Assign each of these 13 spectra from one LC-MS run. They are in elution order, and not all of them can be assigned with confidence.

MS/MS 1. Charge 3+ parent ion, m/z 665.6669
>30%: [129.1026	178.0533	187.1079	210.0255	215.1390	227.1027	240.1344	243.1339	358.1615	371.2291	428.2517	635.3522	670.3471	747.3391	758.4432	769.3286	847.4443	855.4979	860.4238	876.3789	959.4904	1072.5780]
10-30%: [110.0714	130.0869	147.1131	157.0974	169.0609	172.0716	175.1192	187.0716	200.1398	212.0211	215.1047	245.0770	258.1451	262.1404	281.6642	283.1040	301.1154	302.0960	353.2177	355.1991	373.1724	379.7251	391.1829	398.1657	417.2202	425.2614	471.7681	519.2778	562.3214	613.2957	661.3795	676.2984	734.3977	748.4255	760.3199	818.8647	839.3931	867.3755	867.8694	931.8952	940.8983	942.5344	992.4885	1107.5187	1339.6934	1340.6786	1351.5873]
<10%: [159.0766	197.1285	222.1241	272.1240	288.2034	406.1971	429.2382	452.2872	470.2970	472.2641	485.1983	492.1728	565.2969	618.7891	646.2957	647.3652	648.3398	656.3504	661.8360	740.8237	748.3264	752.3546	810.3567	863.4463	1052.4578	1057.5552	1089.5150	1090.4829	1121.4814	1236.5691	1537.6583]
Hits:
- EGNPEKPGQDSPPVHHIR at M+1 | 0.99
Modified residues: none
Assignments:
- 758.4432: y6
- 428.2517: y7++
- 855.4979: y7
- 670.3471: y12++
- 847.4443: y15++
- 187.0716: b2
- 283.1040: b3-H2O
- 175.1192: y1
- 425.2614: y3
- 562.3214: y4
- 169.0609: b2-H2O
- 355.1991: internal-PEK
- 471.7681: y8++
- 398.1657: b4
- 942.5344: y8
- 734.3977: y13++
- 379.7251: y6++
- 301.1154: b3
- 1339.6934: y12
- 110.0714: H immonium
- 281.6642: y4++
- 565.2969: y15+++
- 752.3546: b7
- 1057.5552: y9
- 661.8360: y12-NH3++
- 288.2034: y2
- 485.1983: internal-PGQDS
- 159.0766: a2
- 1121.4814: b11-H2O
- 1052.4578: b10

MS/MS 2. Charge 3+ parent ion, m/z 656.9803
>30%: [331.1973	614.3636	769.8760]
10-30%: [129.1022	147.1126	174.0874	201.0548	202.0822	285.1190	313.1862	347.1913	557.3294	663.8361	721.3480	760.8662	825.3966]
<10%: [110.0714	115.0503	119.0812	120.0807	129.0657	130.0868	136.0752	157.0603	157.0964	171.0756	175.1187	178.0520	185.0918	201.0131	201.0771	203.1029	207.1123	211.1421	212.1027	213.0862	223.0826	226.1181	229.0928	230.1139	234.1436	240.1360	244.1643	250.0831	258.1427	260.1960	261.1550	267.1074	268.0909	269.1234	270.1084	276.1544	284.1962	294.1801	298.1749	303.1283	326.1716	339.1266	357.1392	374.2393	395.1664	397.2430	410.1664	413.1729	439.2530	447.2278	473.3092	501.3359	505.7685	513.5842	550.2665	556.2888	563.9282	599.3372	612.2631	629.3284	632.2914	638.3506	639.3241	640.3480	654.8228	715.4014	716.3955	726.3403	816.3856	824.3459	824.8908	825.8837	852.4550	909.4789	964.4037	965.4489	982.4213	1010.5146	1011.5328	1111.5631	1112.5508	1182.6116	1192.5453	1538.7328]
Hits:
- NSTQPDGSATTGHGTPIAEK | 0.75
- other | 0.25
Assignments:
- 769.8760: y16++
- 129.1022: y1-H2O
- 147.1126: y1
- 202.0822: b2
- 557.3294: y5
- 174.0874: a2
- 285.1190: b3-H2O
- 825.3966: y17-NH3++
- 663.8361: y14++
- 347.1913: y3
- 721.3480: y15++
- 760.8662: y16-H2O++
- 258.1427: y2-H2O
- 1111.5631: y11
- 130.0868: y1-NH3
- 909.4789: y9
- 715.4014: y7
- 1010.5146: y10
- 824.8908: y17-H2O++
- 276.1544: y2
- 852.4550: y8
- 1182.6116: y12
- 556.2888: y11++
- 270.1084: internal-PDG
- 413.1729: b4-H2O
- 654.8228: y14-H2O++
- 303.1283: b3
- 1538.7328: y16
- 110.0714: H immonium
- 357.1392: internal-PDGS
- 505.7685: y10++

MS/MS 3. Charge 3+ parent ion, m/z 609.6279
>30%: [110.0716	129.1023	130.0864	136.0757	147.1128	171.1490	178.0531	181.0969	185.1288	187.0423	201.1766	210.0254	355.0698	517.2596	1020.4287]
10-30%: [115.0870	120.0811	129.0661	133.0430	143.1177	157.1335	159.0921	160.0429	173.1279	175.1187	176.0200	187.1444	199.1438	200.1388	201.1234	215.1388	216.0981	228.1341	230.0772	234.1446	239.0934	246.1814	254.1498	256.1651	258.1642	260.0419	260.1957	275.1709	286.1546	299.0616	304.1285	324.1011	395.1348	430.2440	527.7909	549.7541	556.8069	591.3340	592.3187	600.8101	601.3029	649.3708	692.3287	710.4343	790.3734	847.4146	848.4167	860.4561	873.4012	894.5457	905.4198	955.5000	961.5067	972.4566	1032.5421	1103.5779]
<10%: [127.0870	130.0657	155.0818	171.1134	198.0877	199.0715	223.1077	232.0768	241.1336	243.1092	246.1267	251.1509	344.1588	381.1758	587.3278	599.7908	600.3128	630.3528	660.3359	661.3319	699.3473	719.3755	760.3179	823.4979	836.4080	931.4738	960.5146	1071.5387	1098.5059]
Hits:
- TNQVWVFDHHDNVSK at M+1 | 0.99
Modified residues: none
Assignments:
- 129.1023: y1-H2O
- 147.1128: y1
- 130.0864: y1-NH3
- 110.0716: H immonium
- 120.0811: F immonium
- 216.0981: b2
- 234.1446: y2
- 972.4566: b8-H2O
- 159.0921: W immonium
- 692.3287: y11++
- 549.7541: y9++
- 344.1588: b3
- 1098.5059: y9
- 699.3473: y6
- 836.4080: y7
- 199.0715: b2-NH3
- 198.0877: b2-H2O

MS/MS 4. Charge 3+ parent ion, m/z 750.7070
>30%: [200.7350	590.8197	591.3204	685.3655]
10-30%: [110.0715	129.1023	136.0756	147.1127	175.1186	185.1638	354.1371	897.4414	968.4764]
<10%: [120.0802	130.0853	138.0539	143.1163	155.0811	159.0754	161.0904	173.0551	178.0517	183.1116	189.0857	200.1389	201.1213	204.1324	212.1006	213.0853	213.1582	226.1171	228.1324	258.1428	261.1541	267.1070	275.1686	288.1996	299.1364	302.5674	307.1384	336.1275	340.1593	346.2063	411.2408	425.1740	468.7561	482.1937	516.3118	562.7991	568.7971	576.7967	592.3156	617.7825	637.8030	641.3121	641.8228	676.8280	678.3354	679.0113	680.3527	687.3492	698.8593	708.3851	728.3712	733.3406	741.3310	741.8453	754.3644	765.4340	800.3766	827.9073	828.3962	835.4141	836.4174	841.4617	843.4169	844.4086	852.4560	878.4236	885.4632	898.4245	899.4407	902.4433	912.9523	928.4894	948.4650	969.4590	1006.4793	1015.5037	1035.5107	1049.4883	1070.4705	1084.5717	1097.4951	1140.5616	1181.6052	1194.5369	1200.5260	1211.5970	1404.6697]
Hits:
- SEHAGILHGLHEAPDPVANER at M+1 | 0.99
Modified residues: none
Assignments:
- 685.3655: y6
- 110.0715: H immonium
- 897.4414: y8
- 175.1186: y1
- 354.1371: b3
- 968.4764: y9
- 641.3121: b12++
- 912.9523: y17++
- 1097.4951: y10
- 948.4650: y18++
- 336.1275: b3-H2O
- 676.8280: b13++
- 189.0857: a2
- 482.1937: b5
- 576.7967: b11++
- 902.4433: b9
- 827.9073: y15++
- 425.1740: b4
- 800.3766: y7
- 1404.6697: y13
- 1015.5037: b10
- 617.7825: y11++

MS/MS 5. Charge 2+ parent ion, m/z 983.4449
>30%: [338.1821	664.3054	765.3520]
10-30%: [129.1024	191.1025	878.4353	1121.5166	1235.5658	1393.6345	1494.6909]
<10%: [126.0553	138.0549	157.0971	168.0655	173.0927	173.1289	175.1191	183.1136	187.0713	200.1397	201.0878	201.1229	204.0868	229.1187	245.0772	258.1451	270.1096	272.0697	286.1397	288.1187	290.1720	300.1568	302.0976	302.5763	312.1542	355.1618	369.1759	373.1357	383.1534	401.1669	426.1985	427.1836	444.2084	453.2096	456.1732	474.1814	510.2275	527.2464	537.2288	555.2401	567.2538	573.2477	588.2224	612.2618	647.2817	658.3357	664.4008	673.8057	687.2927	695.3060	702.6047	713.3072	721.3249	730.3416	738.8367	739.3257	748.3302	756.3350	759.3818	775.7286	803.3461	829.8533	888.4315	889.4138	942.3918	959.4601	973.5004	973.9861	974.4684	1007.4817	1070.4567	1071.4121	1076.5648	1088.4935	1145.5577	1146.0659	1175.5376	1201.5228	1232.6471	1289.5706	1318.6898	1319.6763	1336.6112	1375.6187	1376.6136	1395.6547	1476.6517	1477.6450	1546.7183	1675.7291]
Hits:
- VGEDATGTNNEITPGGDYR | 0.99
Modified residues: none; Peptide ends: one end was not made by the enzyme
Assignments:
- 664.3054: y6
- 765.3520: y7
- 338.1821: y2
- 1393.6345: y13
- 878.4353: y8
- 1494.6909: y14
- 1235.5658: y11
- 1121.5166: y10
- 129.1024: a2
- 1336.6112: y12
- 1007.4817: y9
- 302.0976: internal-GED
- 175.1191: y1
- 373.1357: internal-GEDA
- 567.2538: y5
- 187.0713: internal-GE
- 555.2401: b6-H2O
- 401.1669: b4
- 157.0971: b2
- 713.3072: b8-H2O
- 286.1397: b3
- 647.2817: y6-NH3
- 1477.6450: y14-NH3
- 510.2275: y4
- 173.0927: internal-AT
- 1376.6136: y13-NH3
- 738.8367: y14-H2O++
- 1375.6187: y13-H2O
- 453.2096: y3
- 245.0772: internal-ED
- 288.1187: internal-DAT
- 258.1451: a3
- 1201.5228: b12
- 748.3302: y7-NH3
- 612.2618: b7-H2O
- 383.1534: b4-H2O
- 739.3257: y14-NH3++
- 270.1096: internal-DAT-H2O
- 573.2477: b6

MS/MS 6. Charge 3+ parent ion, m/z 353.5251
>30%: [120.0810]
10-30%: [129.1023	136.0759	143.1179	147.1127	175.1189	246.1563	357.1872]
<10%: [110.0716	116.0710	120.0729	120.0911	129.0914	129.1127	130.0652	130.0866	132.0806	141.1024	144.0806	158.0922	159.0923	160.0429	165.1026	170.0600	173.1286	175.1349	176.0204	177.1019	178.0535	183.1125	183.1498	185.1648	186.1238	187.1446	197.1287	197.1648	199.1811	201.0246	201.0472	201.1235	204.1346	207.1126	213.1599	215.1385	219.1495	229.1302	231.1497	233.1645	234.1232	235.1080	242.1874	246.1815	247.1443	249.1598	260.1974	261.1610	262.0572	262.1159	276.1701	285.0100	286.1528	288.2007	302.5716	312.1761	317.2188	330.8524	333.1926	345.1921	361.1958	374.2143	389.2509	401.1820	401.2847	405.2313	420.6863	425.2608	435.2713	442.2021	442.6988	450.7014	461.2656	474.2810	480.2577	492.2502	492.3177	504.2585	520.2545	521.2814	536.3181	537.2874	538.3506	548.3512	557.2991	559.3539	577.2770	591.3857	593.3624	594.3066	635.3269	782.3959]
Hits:
- FKFNFQAR at M+1 | 0.99
Modified residues: none
Assignments:
- 120.0810: F immonium
- 175.1189: y1
- 246.1563: y2
- 357.1872: y3-NH3
- 374.2143: y3
- 158.0922: y1-NH3
- 276.1701: b2
- 520.2545: b4-NH3
- 635.3269: y5
- 782.3959: y6
- 521.2814: y4
- 537.2874: b4
- 129.1127: R immonium
- 229.1302: y2-NH3
- 504.2585: y4-NH3
- 405.2313: b3-H2O

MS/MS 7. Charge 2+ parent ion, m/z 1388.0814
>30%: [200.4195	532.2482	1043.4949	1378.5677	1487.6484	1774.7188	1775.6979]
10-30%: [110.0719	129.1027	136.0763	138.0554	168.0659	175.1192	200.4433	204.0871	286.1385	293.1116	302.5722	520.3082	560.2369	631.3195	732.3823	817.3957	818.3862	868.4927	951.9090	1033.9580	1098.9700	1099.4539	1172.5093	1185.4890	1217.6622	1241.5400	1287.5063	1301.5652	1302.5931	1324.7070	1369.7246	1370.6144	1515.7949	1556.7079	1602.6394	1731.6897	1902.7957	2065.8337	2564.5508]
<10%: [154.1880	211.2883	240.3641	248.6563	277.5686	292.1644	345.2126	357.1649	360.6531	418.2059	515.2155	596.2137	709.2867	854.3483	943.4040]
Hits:
- EYIGDMYKGDDGEEEPEWVNNER at M+1 | 0.99
Modified residues: none
Assignments:
- 1043.4949: y8
- 1774.7188: y15
- 1487.6484: y12
- 532.2482: y4
- 1378.5677: precursor-H2O++
- 1172.5093: b10
- 951.9090: y16++
- 175.1192: y1
- 560.2369: b5-H2O
- 817.3957: y6
- 631.3195: y5
- 1602.6394: b14
- 286.1385: internal-IGD
- 1902.7957: y16
- 1241.5400: y21++
- 1287.5063: b11
- 136.0763: Y immonium
- 1098.9700: y18++
- 1301.5652: y10
- 293.1116: b2
- 1731.6897: b15
- 2065.8337: y17
- 943.4040: y16-NH3++
- 292.1644: internal-YK
- 515.2155: y4-NH3
- 418.2059: y3
- 709.2867: b6
- 854.3483: b7-H2O

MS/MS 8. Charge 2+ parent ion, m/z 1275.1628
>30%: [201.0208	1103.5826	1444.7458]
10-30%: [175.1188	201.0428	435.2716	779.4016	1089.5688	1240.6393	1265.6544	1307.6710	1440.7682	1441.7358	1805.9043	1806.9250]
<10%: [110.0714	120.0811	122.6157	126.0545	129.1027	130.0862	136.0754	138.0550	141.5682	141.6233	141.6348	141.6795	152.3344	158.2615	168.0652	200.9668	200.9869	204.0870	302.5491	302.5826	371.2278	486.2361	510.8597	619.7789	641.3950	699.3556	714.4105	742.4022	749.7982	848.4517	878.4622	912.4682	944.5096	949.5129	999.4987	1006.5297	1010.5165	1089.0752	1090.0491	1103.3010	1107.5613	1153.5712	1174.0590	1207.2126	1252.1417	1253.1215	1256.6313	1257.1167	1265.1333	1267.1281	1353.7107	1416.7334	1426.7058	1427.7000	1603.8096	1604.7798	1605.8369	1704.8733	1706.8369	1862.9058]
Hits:
- KLEGTNVTTYSLHPGAVQTDIFR at M+2 | 0.99
Modified residues: none
Assignments:
- 1103.5826: y10
- 1444.7458: b13
- 1265.6544: precursor-NH3++
- 1240.6393: y11
- 435.2716: y3
- 1440.7682: y13
- 1089.5688: b10-H2O
- 175.1188: y1
- 1805.9043: y16
- 1307.6710: b12
- 779.4016: y6
- 1603.8096: y14
- 1353.7107: y12
- 742.4022: b7
- 1265.1333: precursor-H2O++
- 1006.5297: y9
- 1704.8733: y15
- 1107.5613: b10
- 714.4105: a7
- 1427.7000: b13-NH3
- 371.2278: b3
- 949.5129: y8
- 878.4622: y7
- 1426.7058: b13-H2O
- 1153.5712: y21++
- 999.4987: b19++
- 944.5096: b9
- 136.0754: Y immonium
- 120.0811: F immonium
- 110.0714: H immonium

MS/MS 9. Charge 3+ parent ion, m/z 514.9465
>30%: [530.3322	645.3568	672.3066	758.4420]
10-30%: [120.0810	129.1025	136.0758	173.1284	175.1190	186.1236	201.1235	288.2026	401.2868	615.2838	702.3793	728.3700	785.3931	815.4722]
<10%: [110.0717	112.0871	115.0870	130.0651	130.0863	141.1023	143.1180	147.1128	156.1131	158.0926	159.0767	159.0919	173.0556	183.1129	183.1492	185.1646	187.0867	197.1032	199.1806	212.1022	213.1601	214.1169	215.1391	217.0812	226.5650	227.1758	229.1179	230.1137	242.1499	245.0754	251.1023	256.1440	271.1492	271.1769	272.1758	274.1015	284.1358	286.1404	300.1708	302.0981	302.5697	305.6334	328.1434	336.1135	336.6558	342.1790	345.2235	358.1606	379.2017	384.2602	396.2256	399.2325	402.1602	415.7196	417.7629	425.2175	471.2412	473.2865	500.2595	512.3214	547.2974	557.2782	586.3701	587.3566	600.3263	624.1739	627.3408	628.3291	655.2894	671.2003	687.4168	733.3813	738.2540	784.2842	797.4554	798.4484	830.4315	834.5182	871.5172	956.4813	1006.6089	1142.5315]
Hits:
- [Carbamidomethyl]-GRTQGDILDEILR | 0.70
- other | 0.30
Assignments:
- 672.3066: b6
- 645.3568: y5
- 758.4420: y6
- 530.3322: y4
- 175.1190: y1
- 785.3931: b7
- 401.2868: y3
- 288.2026: y2
- 201.1235: internal-DI-CO
- 271.1769: y2-NH3
- 199.1806: internal-IL-CO
- 512.3214: y4-H2O
- 358.1606: internal-LDE
- 229.1179: internal-DI
- 500.2595: b4
- 245.0754: internal-DE
- 336.6558: b6++
- 557.2782: b5
- 158.0926: y1-NH3
- 227.1758: internal-IL
- 871.5172: y7
- 627.3408: y5-H2O
- 402.1602: internal-TQGD
- 655.2894: b6-NH3
- 628.3291: b11++
- 112.0871: R-NH3 immonium
- 173.0556: internal-GD
- 212.1022: internal-TQ-H2O
- 230.1137: internal-TQ
- 217.0812: internal-DE-CO
- 286.1404: internal-GDI
- 328.1434: b6-NH3++
- 384.2602: y3-NH3
- 1142.5315: b10
- 271.1492: b2

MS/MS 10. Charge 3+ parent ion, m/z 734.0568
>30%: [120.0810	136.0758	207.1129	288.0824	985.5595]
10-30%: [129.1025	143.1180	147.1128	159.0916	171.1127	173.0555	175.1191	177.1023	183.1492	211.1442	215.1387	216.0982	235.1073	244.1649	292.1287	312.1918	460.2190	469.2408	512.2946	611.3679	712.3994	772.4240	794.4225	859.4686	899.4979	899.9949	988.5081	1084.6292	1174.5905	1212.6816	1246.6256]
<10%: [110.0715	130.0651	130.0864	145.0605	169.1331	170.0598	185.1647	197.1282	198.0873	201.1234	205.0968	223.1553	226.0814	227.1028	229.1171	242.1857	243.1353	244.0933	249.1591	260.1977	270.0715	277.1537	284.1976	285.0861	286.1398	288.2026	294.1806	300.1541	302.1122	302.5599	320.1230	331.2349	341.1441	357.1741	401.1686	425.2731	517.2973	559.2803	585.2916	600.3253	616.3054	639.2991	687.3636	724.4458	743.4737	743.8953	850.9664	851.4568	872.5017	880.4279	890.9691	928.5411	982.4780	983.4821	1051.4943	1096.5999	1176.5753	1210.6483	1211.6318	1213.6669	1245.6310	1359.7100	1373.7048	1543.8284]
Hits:
- DGDLPLTLYNSHEILADAIK at M+2 | 0.90
Modified residues: none
Assignments:
- 136.0758: Y immonium
- 288.0824: b3
- 129.1025: y1-H2O
- 899.9949: y16++ iso1
- 173.0555: b2
- 147.1128: y1
- 794.4225: y14++
- 899.4979: y16++
- 988.5081: b9
- 312.1918: internal-PLT
- 110.0715: H immonium
- 401.1686: b4
- 260.1977: y2
- 687.3636: y12++
- 294.1806: internal-PLT-H2O
- 1096.5999: y10
- 130.0864: y1-NH3
- 1210.6483: y11
- 331.2349: y3
- 743.4737: y7
- 1373.7048: y12
- 425.2731: internal-LPLT
- 270.0715: b3-H2O
- 850.9664: y15++
- 517.2973: y5
- 872.5017: y8
- 286.1398: internal-GDL
- 145.0605: a2
- 743.8953: y13++
- 242.1857: y2-H2O
- 890.9691: y16-NH3++
- 300.1541: internal-LAD

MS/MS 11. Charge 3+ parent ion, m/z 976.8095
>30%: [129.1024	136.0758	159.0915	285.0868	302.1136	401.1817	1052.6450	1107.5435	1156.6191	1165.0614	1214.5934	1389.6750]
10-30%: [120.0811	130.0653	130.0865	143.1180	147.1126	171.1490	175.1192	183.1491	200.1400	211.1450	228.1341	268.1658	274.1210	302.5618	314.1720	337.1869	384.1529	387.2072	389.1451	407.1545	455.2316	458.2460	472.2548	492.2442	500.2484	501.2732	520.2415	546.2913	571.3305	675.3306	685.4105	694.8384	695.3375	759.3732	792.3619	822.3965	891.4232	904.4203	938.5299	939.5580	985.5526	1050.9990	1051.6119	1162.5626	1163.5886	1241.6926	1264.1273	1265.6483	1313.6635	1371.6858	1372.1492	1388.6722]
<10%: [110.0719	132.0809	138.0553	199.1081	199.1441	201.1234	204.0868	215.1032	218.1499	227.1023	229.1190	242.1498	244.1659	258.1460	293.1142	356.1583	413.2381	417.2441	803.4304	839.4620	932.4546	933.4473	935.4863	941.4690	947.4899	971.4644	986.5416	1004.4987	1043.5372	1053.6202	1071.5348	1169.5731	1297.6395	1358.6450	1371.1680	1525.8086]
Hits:
- WDVVVDLFFYREPEEAEKEEQAAK at M+1 | 0.99
Modified residues: none
Assignments:
- 302.1136: b2
- 401.1817: b3
- 159.0915: W immonium
- 1214.5934: y20++
- 129.1024: y1-H2O
- 1165.0614: y19++
- 136.0758: Y immonium
- 1107.5435: y18++
- 1264.1273: y21++
- 1050.9990: y17++
- 500.2484: b4
- 120.0811: F immonium
- 147.1126: y1
- 1313.6635: y22++
- 274.1210: a2
- 314.1720: internal-DVV
- 546.2913: y5
- 675.3306: y6
- 130.0865: y1-NH3
- 200.1400: y2-H2O
- 472.2548: a4
- 822.3965: y14++
- 803.4304: y7
- 1371.1680: y23++
- 932.4546: y8
- 201.1234: y2-NH3
- 1358.6450: y12
- 218.1499: y2
- 413.2381: internal-DVVV
- 417.2441: y4

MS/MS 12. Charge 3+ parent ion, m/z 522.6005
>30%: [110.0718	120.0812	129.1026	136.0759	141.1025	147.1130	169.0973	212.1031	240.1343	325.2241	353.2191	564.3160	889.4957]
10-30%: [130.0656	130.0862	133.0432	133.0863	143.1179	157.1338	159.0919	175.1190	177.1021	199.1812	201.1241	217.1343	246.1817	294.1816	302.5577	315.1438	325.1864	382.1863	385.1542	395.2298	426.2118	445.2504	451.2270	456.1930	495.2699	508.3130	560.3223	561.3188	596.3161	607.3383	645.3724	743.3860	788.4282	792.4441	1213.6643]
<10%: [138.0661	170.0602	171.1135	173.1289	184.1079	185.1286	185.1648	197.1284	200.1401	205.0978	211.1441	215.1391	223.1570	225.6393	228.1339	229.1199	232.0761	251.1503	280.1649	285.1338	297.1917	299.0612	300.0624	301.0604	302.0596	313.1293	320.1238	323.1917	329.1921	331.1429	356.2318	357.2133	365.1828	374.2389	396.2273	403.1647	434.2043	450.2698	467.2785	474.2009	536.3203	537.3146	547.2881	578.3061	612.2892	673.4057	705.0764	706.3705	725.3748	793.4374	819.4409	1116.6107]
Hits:
- EIC[Carbamidomethyl]AVGFDLWQVK at M+1 | 0.99
Modified residues: carbamidomethylation on C3
Assignments:
- 120.0812: F immonium
- 129.1026: y1-H2O
- 147.1130: y1
- 560.3223: y4
- 159.0919: W immonium
- 385.1542: b3-H2O
- 130.0862: y1-NH3
- 133.0432: C(cam) immonium
- 788.4282: y6
- 456.1930: b4-H2O
- 246.1817: y2
- 215.1391: a2
- 374.2389: y3
- 357.2133: y3-NH3
- 403.1647: b3
- 673.4057: y5
- 474.2009: b4
- 356.2318: y3-H2O
- 612.2892: b6-H2O

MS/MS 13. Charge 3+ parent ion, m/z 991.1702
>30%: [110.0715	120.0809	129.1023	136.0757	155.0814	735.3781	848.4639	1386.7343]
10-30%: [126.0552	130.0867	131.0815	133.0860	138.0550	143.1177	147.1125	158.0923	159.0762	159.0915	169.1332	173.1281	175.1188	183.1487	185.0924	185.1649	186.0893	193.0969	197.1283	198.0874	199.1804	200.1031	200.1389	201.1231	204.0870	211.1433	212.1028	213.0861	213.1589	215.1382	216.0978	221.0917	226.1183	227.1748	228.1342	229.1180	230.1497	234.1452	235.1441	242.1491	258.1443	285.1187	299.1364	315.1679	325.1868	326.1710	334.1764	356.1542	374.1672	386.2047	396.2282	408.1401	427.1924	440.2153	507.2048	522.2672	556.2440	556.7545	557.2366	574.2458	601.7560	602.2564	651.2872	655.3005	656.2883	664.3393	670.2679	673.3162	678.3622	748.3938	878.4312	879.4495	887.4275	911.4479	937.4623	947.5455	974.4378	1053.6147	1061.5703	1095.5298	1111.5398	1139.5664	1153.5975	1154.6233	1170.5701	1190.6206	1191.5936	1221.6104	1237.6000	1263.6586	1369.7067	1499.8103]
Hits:
- ASNTAEVYYEDVKIPVENVLGGVGNGFK at M+2 | 0.99
Modified residues: none
Assignments:
- 129.1023: y1-H2O
- 1386.7343: y14
- 136.0757: Y immonium
- 120.0809: F immonium
- 735.3781: y8
- 848.4639: y9
- 522.2672: y5
- 147.1125: y1
- 334.1764: y3-NH3
- 356.1542: b4-H2O
- 427.1924: b5-H2O
- 374.1672: b4
- 678.3622: y7
- 228.1342: internal-LGG
- 1499.8103: y15
- 1190.6206: y12
- 408.1401: internal-YED
- 1061.5703: y11
- 656.2883: b7-NH3
- 131.0815: a2
- 440.2153: internal-PVEN
- 507.2048: internal-YEDV
- 326.1710: internal-PVE
- 130.0867: y1-NH3
- 1369.7067: y14-NH3
- 655.3005: b7-H2O
- 574.2458: b6
- 673.3162: b7
- 159.0762: b2

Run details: Sampled organism(s): Tenebrio molitor. The study profiles the proteomes of adult yellow mealworm gonads to follow reproductive ageing. Ovaries and testes were taken from one eclosion cohort at 1, 20 and 50 days after eclosion: newly emerged adults, peak oviposition and post-peak. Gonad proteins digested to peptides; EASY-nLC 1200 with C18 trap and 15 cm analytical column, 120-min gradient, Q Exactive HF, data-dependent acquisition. The protease used was trypsin. Run on Q Exactive HF, fragmented with HCD.